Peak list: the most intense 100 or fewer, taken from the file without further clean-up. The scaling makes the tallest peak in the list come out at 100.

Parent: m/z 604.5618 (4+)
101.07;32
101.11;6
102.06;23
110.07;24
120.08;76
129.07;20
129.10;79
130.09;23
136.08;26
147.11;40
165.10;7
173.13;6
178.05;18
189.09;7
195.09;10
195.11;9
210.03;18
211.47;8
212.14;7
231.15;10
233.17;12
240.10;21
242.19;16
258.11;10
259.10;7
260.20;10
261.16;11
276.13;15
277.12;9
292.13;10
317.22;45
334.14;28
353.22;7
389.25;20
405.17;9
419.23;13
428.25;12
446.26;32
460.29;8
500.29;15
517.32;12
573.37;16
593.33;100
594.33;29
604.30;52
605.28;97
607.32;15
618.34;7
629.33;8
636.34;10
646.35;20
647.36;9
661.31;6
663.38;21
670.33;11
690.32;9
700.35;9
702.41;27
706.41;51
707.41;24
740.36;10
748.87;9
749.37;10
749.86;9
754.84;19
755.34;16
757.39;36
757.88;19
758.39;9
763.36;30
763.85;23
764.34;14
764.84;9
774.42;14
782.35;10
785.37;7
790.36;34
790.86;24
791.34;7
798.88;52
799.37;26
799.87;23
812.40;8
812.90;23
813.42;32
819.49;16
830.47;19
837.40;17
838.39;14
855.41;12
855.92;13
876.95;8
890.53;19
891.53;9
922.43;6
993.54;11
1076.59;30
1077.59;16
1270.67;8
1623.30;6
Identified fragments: 147.11 y1 +K, 260.20 y2 +I, 317.22 y3 +G, 446.26 y4 +E, 593.33 y5 +F, 706.41 y6 +L, 819.49 y7 +L, 890.53 y8 +A, 1076.59 y10 +GE, 607.32 y11(2+) +H, 1270.67 y12 +G, 757.39 y14(2+) +NE, 242.19 b2 +KL, 389.25 b3 +F, 517.32 b4 +Q, 646.35 b5 +E, 774.42 b6 +Q, 670.33 b11(2+), 763.36 b13(2+) +GE, 798.88 b14(2+) +A, 855.41 b15(2+) +L, 700.35 b18(3+) +LFE, 129.10 y1-H2O, 130.09 y1-NH3, 428.25 y4-H2O, 748.87 y14-NH3(2+), 812.40 y15-H2O(2+), 812.90 y15-NH3(2+), 876.95 y16-NH3(2+), 500.29 b4-NH3, 629.33 b5-NH3, 661.31 b11-H2O(2+), 690.32 b12-NH3(2+), 754.84 b13-NH3(2+), 790.36 b14-NH3(2+), 101.11 a1, 195.09 internal-GH, 233.17 internal-LF-CO, 240.10 internal-QE-H2O, 258.11 internal-QE, 261.16 internal-LF, 276.13 internal-FQ, 277.12 internal-FE, 334.14 internal-FEG, 101.07 imm Q, 102.06 imm E, 110.07 imm H, 120.08 imm F, 594.33 y5 M+1, 647.36 b5 M+1, 707.41 y6 M+1, 749.37 y14-NH3(2+) M+1, 749.86 y14-NH3(2+) M+2, 755.34 b13-NH3(2+) M+1, 790.86 b14-NH3(2+) M+1, 799.37 b14(2+) M+1, 799.87 b14(2+) M+2, 855.92 b15(2+) M+1, 1077.59 y10 M+1
Rank 1: KLFQEQQNEGHGEALLFEGIK
Reliability: 99%
Formula: C108H167N29O34; Calculated mass: 2414.2230 Da; Share of listed intensity explained: 67%; Cleavages seen: 17 of 20; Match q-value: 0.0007; Precursor neutral mass: 2414.218 Da; Peptide ends: one end was not made by the enzyme; Residues the ladder does not order: K1-L2, N8-E9, G12-E13

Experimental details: Protease used: trypsin. Fragmentation was carried out by HCD, with Q Exactive as the instrument.